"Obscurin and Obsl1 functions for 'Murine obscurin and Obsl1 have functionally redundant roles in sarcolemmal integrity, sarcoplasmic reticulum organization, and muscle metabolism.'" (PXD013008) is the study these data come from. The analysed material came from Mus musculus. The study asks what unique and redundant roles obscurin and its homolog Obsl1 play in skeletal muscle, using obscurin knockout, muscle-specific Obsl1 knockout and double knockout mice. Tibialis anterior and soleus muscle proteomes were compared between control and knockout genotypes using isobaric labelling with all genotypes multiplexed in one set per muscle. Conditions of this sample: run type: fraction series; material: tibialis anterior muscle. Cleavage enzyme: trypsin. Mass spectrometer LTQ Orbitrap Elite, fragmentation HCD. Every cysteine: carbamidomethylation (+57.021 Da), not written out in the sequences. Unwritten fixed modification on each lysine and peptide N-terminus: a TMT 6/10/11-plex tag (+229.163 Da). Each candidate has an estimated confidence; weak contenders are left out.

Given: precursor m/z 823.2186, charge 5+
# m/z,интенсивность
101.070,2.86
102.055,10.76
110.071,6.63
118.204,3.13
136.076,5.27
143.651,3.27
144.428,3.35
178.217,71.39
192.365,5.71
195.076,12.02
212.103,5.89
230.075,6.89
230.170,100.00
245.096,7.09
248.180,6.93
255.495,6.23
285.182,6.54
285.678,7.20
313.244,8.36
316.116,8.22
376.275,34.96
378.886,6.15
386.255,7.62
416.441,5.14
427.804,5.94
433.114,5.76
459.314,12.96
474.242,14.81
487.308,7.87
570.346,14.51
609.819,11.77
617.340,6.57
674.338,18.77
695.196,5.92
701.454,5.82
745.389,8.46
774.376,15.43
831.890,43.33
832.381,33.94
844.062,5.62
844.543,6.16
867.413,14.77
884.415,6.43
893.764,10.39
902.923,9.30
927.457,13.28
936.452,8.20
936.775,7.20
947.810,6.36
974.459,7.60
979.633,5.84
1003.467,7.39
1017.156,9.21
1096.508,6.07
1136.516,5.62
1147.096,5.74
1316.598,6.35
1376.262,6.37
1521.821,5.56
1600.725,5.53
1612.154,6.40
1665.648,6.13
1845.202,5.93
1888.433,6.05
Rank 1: EDEEKEEAEDAAEEEKEELEEGLLQM[Oxidation]K
Posterior probability: 0.90
Modified residues: oxidation on M26
Chemical formula: C162[13C]16H287N35[15N]4O68S
Precursor error: +5.6 ppm
Intensity explained: 45%
Protein match: Ryanodine receptor 1 (Ryr1, E9PZQ0)
Position in protein: 1905-1931
Species: Mus musculus
Precursor neutral mass: 4111.057 Da
Residues the ladder does not order: E1-D2, E3-E6, A8-E9, K16-E18, L19-E20, E21-M26
Matched peaks:
| m/z | ion |
|---|---|
| 101.070 | imm Q |
| 102.055 | imm E |
| 230.170 | tag ion |
| 316.116 | int. AED |
| 376.275 | y1 |
| 459.314 | y2-CH4SO |
| 474.242 | b2 |
| 609.819 | b6²⁺ |
| 674.338 | b7²⁺ |
| 745.389 | int. EEKE |
| 774.376 | b9²⁺ |
| 831.890 | b10²⁺ |
| 867.413 | b11²⁺ |
| 902.923 | b12²⁺ |
| 936.452 | b18³⁺ |
| 1017.156 | b20³⁺ |
| 1096.508 | b15²⁺ |